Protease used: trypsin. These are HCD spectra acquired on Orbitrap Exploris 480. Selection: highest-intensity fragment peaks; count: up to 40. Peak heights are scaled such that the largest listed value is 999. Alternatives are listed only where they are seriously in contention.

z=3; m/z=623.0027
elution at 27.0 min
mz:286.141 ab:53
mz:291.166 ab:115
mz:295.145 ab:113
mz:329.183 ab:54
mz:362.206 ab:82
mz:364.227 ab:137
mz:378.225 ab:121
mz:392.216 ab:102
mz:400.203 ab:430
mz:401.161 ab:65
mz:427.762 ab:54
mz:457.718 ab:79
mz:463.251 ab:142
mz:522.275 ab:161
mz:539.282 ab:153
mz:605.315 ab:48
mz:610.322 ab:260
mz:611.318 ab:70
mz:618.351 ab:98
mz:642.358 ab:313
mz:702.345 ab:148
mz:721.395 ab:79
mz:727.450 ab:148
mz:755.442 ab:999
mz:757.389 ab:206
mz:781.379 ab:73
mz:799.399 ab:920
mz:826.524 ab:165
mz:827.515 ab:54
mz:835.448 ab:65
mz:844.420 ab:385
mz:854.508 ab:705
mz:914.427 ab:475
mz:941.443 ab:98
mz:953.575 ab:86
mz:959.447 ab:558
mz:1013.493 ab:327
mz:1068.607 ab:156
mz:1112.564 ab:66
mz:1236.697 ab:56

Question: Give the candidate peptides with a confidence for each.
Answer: VREVTGLVVDPYFSGTK
ID confidence: almost certain

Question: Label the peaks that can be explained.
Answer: 755.442 (b7) | 799.399 (y7) | 854.508 (b8) | 914.427 (y8) | 400.203 (y7 2+) | 1013.493 (y9) | 642.358 (b6) | 1068.607 (b10) | 539.282 (y5) | 702.345 (y6) | 727.450 (a7) | 378.225 (b7 2+) | 392.216 (y4) | 953.575 (b9) | 457.718 (y8 2+) | 1112.564 (y10) | 427.762 (b8 2+)
Looks chimeric with: GDIDSFFTASGK [z=2] - 286.141 (b3) | 291.166 (y3) | 362.206 (y4) | 463.251 (y5) | 610.322 (y6) | 757.389 (y7) | 844.420 (y8) | 959.447 (y9)